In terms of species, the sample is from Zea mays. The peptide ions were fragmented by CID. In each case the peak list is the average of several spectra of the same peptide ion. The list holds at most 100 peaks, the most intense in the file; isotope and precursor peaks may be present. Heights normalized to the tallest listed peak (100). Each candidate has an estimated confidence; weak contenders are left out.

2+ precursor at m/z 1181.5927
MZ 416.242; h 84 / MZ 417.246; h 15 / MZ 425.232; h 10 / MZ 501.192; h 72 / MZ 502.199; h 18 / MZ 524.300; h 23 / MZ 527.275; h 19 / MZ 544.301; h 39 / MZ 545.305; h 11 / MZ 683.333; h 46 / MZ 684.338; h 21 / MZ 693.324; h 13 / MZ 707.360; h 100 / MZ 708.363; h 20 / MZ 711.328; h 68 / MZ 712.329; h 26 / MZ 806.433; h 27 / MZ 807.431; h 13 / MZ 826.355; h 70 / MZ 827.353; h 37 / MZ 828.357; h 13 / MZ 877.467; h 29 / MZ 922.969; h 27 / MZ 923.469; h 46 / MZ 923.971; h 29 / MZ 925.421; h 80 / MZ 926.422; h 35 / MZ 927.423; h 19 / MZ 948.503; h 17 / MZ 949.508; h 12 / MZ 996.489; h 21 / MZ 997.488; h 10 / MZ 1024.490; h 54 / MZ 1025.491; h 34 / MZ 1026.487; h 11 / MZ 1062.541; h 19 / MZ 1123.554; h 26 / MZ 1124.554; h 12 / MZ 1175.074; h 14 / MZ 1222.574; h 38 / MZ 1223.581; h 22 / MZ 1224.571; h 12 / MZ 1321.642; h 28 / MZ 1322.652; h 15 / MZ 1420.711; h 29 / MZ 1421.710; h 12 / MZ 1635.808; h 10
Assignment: QLEM[+15.9949]PIDVVVC[+57.0215]NAAVYQPTAK
Confidence: confident, 99%
Modified residues: oxidation on M4 and carbamidomethylation on C11 | Elemental formula: C103H168N26O33S2 | Calculated mass: 2361.1709 Da | Intensity explained: 92% | Bond coverage: 12 of 20
Explained peaks: 416.242 y4, 417.246 y4 isotope, 425.232 int PIDV, 501.192 b4-NH3, 502.199 b4-NH3 isotope, 524.300 int PIDVV, 527.275 y5-NH3, 544.301 y5, 545.305 y5 isotope, 707.360 y6, 708.363 y6 isotope, 711.328 b6-NH3, 712.329 b6-NH3 isotope, 806.433 y7, 807.431 y7 isotope, 826.355 b7-NH3, 827.353 b7-NH3 isotope, 828.357 b7-NH3 2nd isotope, 877.467 y8, 922.969 y17 2+, 923.469 y17 2+ isotope, 923.971 y17 2+ 2nd isotope, 925.421 b8-NH3, 926.422 b8-NH3 isotope, 927.423 b8-NH3 2nd isotope, 948.503 y9, 949.508 y9 isotope, 996.489 y18 2+, 1024.490 b9-NH3, 1025.491 b9-NH3 isotope, 1026.487 b9-NH3 2nd isotope, 1062.541 y10, 1123.554 b10-NH3, 1124.554 b10-NH3 isotope, 1222.574 y11, 1223.581 y11 isotope, 1224.571 y11 2nd isotope, 1321.642 y12, 1322.652 y12 isotope, 1420.711 y13, 1421.710 b13-CH4SO